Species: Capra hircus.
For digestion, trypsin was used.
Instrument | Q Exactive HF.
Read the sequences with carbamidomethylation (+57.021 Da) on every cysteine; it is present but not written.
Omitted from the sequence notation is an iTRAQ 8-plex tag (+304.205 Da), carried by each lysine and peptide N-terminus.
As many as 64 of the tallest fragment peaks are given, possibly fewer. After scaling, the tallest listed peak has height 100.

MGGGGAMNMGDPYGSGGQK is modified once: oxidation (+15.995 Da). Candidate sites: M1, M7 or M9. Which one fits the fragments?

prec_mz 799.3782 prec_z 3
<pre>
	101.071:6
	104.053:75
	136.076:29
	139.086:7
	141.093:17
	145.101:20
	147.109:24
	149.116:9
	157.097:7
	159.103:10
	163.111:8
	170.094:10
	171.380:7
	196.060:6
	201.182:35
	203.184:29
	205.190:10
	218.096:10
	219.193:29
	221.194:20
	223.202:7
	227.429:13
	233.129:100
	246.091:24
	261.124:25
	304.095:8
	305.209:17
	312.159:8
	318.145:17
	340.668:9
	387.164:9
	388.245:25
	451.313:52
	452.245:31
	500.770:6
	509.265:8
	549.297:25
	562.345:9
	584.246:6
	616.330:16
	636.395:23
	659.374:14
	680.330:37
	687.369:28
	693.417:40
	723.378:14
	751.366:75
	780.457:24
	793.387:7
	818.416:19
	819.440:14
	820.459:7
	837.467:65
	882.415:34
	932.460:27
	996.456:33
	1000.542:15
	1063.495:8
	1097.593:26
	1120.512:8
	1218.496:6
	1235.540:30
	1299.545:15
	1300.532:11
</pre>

M[Oxidation]GGGGAMNMGDPYGSGGQK, with M1 as the site. Take b1 at 452.245, b5 at 680.330 and b6 at 751.366: this evidence fits M1 and not M7. The evidence from b5 at 680.330, b6 at 751.366 and b7 at 882.415 fits M1 and not M9.

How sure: very high, 99%
Explained peaks: 101.071 = imm. Q | 104.053 = imm. M | 136.076 = imm. Y | 218.096 = int(MN-28) | 233.129 = int(PY-28) | 246.091 = int(MN) | 261.124 = int(PY) | 304.095 = int(MGD) | 305.209 = tag ion | 318.145 = int(PYG) | 451.313 = y1 | 452.245 = b1 | 500.770 = y7^2 | 509.265 = b2 | 549.297 = y8^2 | 562.345 = y2-17 | 616.330 = b5-64 | 636.395 = y3 | 680.330 = b5 | 687.369 = b6-64 | 693.417 = y4 | 723.378 = a6 | 751.366 = b6 | 780.457 = y5 | 793.387 = precursor-18^3 | 818.416 = b7-64 | 820.459 = y6-17 | 837.467 = y6 | 882.415 = b7 | 996.456 = b8 | 1000.542 = y7 | 1063.495 = b9-64 | 1097.593 = y8 | 1120.512 = b10-64 | 1235.540 = b11-64 | 1299.545 = b11